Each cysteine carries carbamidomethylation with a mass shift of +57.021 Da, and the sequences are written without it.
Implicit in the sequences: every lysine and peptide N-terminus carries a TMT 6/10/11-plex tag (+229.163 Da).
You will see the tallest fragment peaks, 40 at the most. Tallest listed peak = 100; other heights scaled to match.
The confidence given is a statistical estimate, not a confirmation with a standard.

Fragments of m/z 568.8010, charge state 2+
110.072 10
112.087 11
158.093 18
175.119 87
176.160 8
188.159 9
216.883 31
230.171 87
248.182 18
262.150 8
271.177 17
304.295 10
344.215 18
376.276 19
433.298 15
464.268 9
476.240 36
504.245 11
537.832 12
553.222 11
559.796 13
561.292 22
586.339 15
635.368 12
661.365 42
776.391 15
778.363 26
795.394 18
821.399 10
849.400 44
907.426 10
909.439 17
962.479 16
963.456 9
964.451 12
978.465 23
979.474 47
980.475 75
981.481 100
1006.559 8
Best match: MDASSGALR
Est. probability: 0.99
Molecular formula: C43[13C]4H82N13[15N]O16S
Theoretical neutral mass: 1135.5858 Da
Precursor mass error: +1.4 ppm
Explained intensity: 42%
Cleavages seen: 5 of 8
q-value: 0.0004
Residues the ladder does not order: A3-G6
Peaks accounted for:
mz,ion
112.087,imm(R-17)
158.093,y1-17
175.119,y1
230.171,tag ion
271.177,y2-17
476.240,b2
559.796,precursor-18^2
661.365,y7
776.391,y8
778.363,b6
849.400,b7
962.479,b8

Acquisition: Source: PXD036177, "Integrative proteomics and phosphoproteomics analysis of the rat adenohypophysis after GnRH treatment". Sample from Rattus norvegicus. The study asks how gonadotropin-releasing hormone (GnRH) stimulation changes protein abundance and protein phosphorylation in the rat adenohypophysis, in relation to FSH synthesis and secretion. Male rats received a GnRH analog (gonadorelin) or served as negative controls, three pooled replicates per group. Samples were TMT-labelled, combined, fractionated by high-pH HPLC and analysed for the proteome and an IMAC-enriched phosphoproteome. Recorded for this sample: material: adenohypophysis; multiplexed conditions: negative control and GnRH (gonadorelin) treated. The digestion used trypsin. Fragmentation was carried out by HCD, with Q Exactive HF as the instrument.